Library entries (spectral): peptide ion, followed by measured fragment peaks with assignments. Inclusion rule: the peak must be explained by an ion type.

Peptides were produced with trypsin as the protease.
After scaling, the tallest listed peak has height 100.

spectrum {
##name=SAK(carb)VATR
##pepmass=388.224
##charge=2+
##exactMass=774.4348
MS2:
131.082 ... 49 a2 / 158.092 ... 17 y1-NH3 / 159.076 ... 18 b2 / 175.119 ... 100 y1 / 330.175 ... 11 b3
347.203 ... 46 y3 / 446.272 ... 60 y4 / 600.347 ... 30 y5-NH3 / 617.373 ... 7 y5
}
Confidence in the match: fairly confident